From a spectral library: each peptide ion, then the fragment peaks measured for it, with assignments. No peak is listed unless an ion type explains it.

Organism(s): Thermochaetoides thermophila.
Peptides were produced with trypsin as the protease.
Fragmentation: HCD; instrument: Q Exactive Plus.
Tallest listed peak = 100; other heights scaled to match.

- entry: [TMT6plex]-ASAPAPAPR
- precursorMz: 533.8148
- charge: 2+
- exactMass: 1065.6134
- 627.365 : 100 "b5"
- 255.145 : 92 "y2-NH3"
- 795.455 : 72 "b7"
- 459.276 : 53 "b3"
- 230.170 : 53 "tag ion"
- 766.420 : 49 "y8"
- 608.350 : 45 "y6"
- 175.119 : 27 "y1"
- 301.206 : 26 "b1"
- 388.238 : 22 "b2"
- 679.388 : 17 "y7"
- 767.457 : 17 "a7"
- 272.172 : 16 "y2"
- 423.234 : 15 "y4-NH3"
- 273.212 : 15 "a1"
- 431.281 : 15 "a3"
- 599.372 : 14 "a5"
- 440.261 : 13 "y4"
- 524.810 : 11 "parent-H2O++"
- 158.092 : 11 "y1-NH3"
- 112.087 : 7 "imm(R-NH3)"
- 556.326 : 7 "b4"
- 169.097 : 5 "AP internal"
- 724.416 : 5 "b6"
- 591.326 : 5 "y6-NH3"
- 360.245 : 4 "a2"
- 511.301 : 4 "y5"
- 337.188 : 4 "APAP internal"
- 326.181 : 3 "y3-NH3"
- 141.102 : 3 "AP-CO internal"
- 157.108 : 2 "y1-H2O"
END
How sure: 99%

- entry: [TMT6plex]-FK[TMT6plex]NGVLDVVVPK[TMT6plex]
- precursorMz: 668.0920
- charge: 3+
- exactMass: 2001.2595
- 473.327 : 100 "y2"
- 616.872 : 75 "b7++"
- 376.274 : 65 "y1"
- 230.169 : 60 "tag ion"
- 666.407 : 37 "b8++"
- 715.942 : 33 "b9++"
- 120.080 : 29 "imm(F)"
- 572.397 : 17 "y3"
- 502.818 : 15 "b5++"
- 671.465 : 15 "y4"
- 765.977 : 13 "b10++ 13C"
- 765.476 : 12 "b10++"
- 559.359 : 11 "b6++"
- 377.238 : 8 "b1"
- 770.534 : 7 "y5"
- 237.167 : 7 "y2++"
- 453.284 : 5 "b4++"
END
How sure: 99%

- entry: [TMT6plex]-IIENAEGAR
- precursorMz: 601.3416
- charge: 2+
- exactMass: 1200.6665
- 230.170 : 100 "tag ion"
- 859.425 : 72 "y8"
- 175.118 : 68 "y1"
- 899.501 : 49 "b6"
- 303.177 : 45 "y3"
- 343.253 : 44 "b1"
- 770.460 : 34 "b5"
- 699.424 : 32 "b4"
- 315.258 : 29 "a1"
- 956.523 : 27 "b7"
- 617.298 : 26 "y6"
- 456.337 : 26 "b2"
- 1027.551 : 24 "b8"
- 585.381 : 23 "b3"
- 592.832 : 19 "parent-H2O++ 13C"
- 158.092 : 18 "y1-NH3"
- 746.342 : 18 "y7"
- 592.333 : 14 "parent-H2O++"
- 286.150 : 13 "y3-NH3"
- 871.508 : 11 "a6"
- 112.087 : 9 "imm(R-NH3)"
- 999.570 : 9 "a8"
- 742.466 : 7 "a5"
- 229.129 : 7 "y2-NH3"
- 432.220 : 6 "y4"
- 503.256 : 6 "y5"
- 258.107 : 6 "AEG internal"
END
How sure: 99%

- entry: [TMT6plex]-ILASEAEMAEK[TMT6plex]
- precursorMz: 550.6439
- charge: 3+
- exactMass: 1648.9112
- 576.354 : 100 "y3"
- 943.528 : 99 "b7"
- 505.317 : 92 "y2"
- 743.449 : 92 "b5"
- 376.274 : 78 "y1"
- 814.486 : 59 "b6"
- 707.394 : 41 "y4"
- 104.053 : 27 "imm(M)"
- 527.374 : 26 "b3"
- 614.406 : 24 "b4"
- 201.087 : 18 "EA internal"
- 596.396 : 18 "b4-H2O"
- 230.170 : 18 "tag ion"
- 102.055 : 14 "imm(E)"
- 456.337 : 12 "b2"
- 487.306 : 11 "y2-H2O"
- 343.253 : 10 "b1"
- 725.439 : 10 "b5-H2O"
- 836.436 : 9 "y5"
- 915.535 : 9 "a7"
- 715.453 : 8 "a5"
- 818.428 : 6 "y5-H2O"
- 175.090 : 5 "MA-CO internal"
- 199.071 : 5 "SE-H2O internal"
- 173.092 : 5 "EA-CO internal"
- 558.342 : 5 "y3-H2O"
- 203.084 : 4 "MA internal"
- 925.519 : 4 "b7-H2O"
- 217.082 : 4 "SE internal"
- 1074.565 : 3 "b8"
- 244.156 : 3 "y2-H2O++"
- 786.491 : 3 "a6"
- 315.258 : 3 "a1"
- 907.469 : 2 "y6"
- 796.476 : 2 "b6-H2O"
- 689.383 : 2 "y4-H2O"
- 332.126 : 2 "AEM internal"
- 288.681 : 2 "y3++"
END
How sure: 99%

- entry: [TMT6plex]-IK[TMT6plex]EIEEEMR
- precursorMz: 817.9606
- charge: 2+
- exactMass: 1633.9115
- 230.169 : 100 "tag ion"
- 809.449 : 99 "parent-NH3++"
- 306.158 : 73 "y2"
- 175.118 : 56 "y1"
- 1329.761 : 55 "b7"
- 564.243 : 32 "y4"
- 1071.684 : 28 "b5"
- 435.200 : 27 "y3"
- 1200.714 : 26 "b6"
- 1292.669 : 23 "y8"
- 808.949 : 23 "parent-H2O++"
- 665.384 : 23 "b7++"
- 1460.793 : 22 "b8"
- 829.550 : 21 "b3"
- 729.433 : 20 "K[TMT6plex]EIE internal"
- 600.866 : 17 "b6++"
- 806.370 : 16 "y6"
- 343.253 : 15 "b1"
- 1301.774 : 13 "a7"
- 935.413 : 13 "y7"
- 158.092 : 12 "y1-NH3"
- 730.907 : 10 "b8++"
- 1275.648 : 9 "y8-NH3"
- 315.258 : 9 "a1"
- 801.556 : 8 "a3"
- 700.509 : 8 "b2"
- 1172.731 : 8 "a6"
- 646.838 : 8 "y8++"
END
How sure: 99%

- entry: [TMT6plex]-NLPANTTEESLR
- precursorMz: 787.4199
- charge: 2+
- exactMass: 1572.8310
- 1117.545 : 100 "y10"
- 344.212 : 55 "b1"
- 457.296 : 44 "b2"
- 778.910 : 33 "parent-NH3++"
- 230.169 : 27 "tag ion"
- 429.300 : 26 "a2"
- 175.118 : 20 "y1"
- 1230.628 : 18 "y11"
- 778.415 : 16 "parent-H2O++"
- 375.234 : 11 "y3"
- 1199.607 : 11 "b9"
- 1020.493 : 10 "y9"
- 504.277 : 9 "y4"
- 739.428 : 8 "b5"
- 316.217 : 7 "a1"
- 1070.575 : 6 "b8"
- 949.456 : 6 "y8"
- 1100.521 : 6 "y10-NH3"
- 625.387 : 6 "b4"
- 835.413 : 5 "y7"
- 840.478 : 5 "b6"
- 1286.642 : 5 "b10"
- 941.525 : 4 "b7"
- 1099.541 : 4 "y10-H2O"
- 734.369 : 3 "y6"
- 271.176 : 3 "y2-NH3"
- 1268.632 : 3 "b10-H2O"
- 358.207 : 3 "y3-NH3"
- 554.346 : 3 "b3"
- 158.092 : 3 "y1-NH3"
- 1382.694 : 2 "b11-NH3"
- 559.278 : 2 "y10++"
- 932.428 : 2 "y8-NH3"
- 633.313 : 2 "y5"
- 169.096 : 2 "PA internal"
- 288.202 : 2 "y2"
- 1042.566 : 2 "a8"
- 1213.607 : 2 "y11-NH3"
- 1053.541 : 2 "b8-NH3"
- 173.128 : 2 "SL-CO internal"
- 1002.485 : 2 "y9-H2O"
- 201.123 : 2 "SL internal"
END
How sure: 99%